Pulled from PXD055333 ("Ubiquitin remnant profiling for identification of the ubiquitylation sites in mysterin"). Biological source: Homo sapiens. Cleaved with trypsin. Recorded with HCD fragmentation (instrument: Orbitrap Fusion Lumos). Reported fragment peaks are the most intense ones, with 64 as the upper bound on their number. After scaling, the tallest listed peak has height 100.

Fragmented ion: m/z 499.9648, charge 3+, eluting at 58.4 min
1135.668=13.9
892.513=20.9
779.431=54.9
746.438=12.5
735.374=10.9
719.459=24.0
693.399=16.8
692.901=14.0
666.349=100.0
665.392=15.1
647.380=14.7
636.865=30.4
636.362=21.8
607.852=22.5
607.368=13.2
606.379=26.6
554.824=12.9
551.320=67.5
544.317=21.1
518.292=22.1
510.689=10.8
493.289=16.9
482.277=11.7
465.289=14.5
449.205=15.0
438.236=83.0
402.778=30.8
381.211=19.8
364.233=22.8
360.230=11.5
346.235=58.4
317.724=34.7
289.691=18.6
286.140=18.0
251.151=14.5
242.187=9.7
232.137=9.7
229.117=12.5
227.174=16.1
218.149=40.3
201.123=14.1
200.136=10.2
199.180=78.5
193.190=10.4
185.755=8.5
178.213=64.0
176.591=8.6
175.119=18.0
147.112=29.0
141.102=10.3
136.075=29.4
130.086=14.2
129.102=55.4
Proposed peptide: IIHK[GG]IIDLGYAK
ID confidence: fair
Alternatives: LIHK[GG]IIDLGYAK - speculative
The sequence fits with Ile and with Leu.
Precursor neutral mass: 1496.873 Da
Marked peaks for the leading candidate:
mz,ion
129.102,y1-H2O
130.086,y1-NH3
136.075,Imm-Y
147.112,y1
199.180,a2
201.123,y2-NH3
218.149,y2
227.174,b2
229.117,internal-ID
251.151,internal-IH
286.140,internal-DLG
360.230,b5++
364.233,b3
381.211,y3
438.236,y4
449.205,internal-DLGY
465.289,b7-H2O++
493.289,internal-IHK[GG]
551.320,y5
606.379,b4
636.362,y10++
636.865,y10++ M+1
666.349,y6
692.901,y11++
693.399,y11++ M+1
719.459,b5
779.431,y7
892.513,y8